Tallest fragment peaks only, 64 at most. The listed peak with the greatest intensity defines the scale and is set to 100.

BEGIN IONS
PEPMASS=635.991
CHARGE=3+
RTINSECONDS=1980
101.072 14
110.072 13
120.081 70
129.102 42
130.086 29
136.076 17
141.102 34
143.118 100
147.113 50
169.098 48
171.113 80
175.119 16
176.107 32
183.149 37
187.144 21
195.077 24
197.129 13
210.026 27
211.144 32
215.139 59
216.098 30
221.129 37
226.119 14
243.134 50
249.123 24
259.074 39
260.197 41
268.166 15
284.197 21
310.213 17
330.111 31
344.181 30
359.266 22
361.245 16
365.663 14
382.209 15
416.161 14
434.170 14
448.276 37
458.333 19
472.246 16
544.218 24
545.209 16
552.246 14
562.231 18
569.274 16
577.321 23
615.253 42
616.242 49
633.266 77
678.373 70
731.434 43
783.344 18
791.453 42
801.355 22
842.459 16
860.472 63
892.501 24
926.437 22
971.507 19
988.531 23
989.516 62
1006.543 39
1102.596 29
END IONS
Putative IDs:
1. QM(+15.99)ASQAPAVNTLTESTLK - 99%
Modifications: oxidation on M2 | Bond coverage: 13 of 17 | Protein: Nuclear pore complex protein Nup214 (NUP214, P35658) | Order not shown by the fragments: Q1-S4, P7-A8
Assigned peaks: 101.07 [a1]; 129.10 [y1-H2O]; 130.09 [y1-NH3]; 141.10 [internal AP-CO]; 143.12 [internal AV-CO]; 147.11 [y1]; 169.10 [internal AP]; 171.11 [internal AV]; 187.14 [internal TL-CO]; 197.13 [internal TL-H2O]; 215.14 [internal TL]; 216.10 [internal SQ]; 259.07 [b2-NH3]; 260.20 [y2]; 268.17 [internal PAV]; 330.11 [b3-NH3]; 344.18 [internal LTE]; 361.25 [y3]; 382.21 [internal PAVN]; 416.16 [b4-H2O]; 434.17 [b4]; 448.28 [y4]; 544.22 [b5-H2O]; 545.21 [b5-NH3]; 562.23 [b5]; 577.32 [y5]; 615.25 [b6-H2O]; 616.24 [b6-NH3]; 633.27 [b6]; 678.37 [y6]; 783.34 [b8-H2O]; 791.45 [y7]; 801.36 [b8]; 892.50 [y8]; 988.53 [y9-H2O]; 989.52 [y9-NH3]; 1006.54 [y9]

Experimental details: Organism of origin: Homo sapiens. Sample conditions: material: ejaculated spermatozoa. The digest was prepared with trypsin. How were the ions fragmented? By HCD.